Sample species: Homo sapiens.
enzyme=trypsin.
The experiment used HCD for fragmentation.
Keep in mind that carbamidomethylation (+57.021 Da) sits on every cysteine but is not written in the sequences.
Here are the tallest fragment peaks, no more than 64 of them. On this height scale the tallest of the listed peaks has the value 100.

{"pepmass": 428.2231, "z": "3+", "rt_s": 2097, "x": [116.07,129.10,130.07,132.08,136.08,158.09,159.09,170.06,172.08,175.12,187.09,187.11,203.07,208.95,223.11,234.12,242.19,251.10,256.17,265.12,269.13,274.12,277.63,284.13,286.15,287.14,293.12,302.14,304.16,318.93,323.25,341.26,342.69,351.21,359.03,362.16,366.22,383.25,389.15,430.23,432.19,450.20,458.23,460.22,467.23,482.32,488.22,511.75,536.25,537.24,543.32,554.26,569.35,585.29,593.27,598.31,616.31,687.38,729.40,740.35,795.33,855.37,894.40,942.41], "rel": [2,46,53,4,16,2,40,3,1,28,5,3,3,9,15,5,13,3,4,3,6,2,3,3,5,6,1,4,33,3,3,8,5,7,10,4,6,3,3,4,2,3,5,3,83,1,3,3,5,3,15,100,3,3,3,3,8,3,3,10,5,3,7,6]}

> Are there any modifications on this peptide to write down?
None.

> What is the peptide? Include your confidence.
LKVSDWSYER
Confidence: 99%

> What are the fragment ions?
554.26 is y4, 467.23 is y3, 159.09 is imm(W), 304.16 is y2, 175.12 is y1, 136.08 is imm(Y), 223.11 is int(SY-28), 543.32 is b5, 242.19 is b2, 740.35 is y5, 341.26 is b3, 942.41 is y7, 287.14 is y2-17, 286.15 is y2-18, 536.25 is y4-18, 234.12 is y3(2+), 362.16 is y5-17(2+), 430.23 is int(KVSD), 302.14 is int(VSD), 277.63 is y4(2+), 251.10 is int(SY), 323.25 is b3-18, 855.37 is y6, 488.22 is int(VSDW), 450.20 is y3-17, 203.07 is int(SD), 284.13 is int(VSD-18), 585.29 is y9(2+), 389.15 is int(SDW), 187.11 is int(VS), 729.40 is b6, 265.12 is int(YE-28), 537.24 is y4-17, 158.09 is y1-17, 274.12 is int(WS), 293.12 is int(YE)

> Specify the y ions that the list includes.
y1, y2, y3, y4, y5, y6, y7 and y9.

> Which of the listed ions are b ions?
b2, b3, b5 and b6.

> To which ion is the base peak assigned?
mz=554.26; ion=y4; description=the last 4 residues (SYER), charge 1+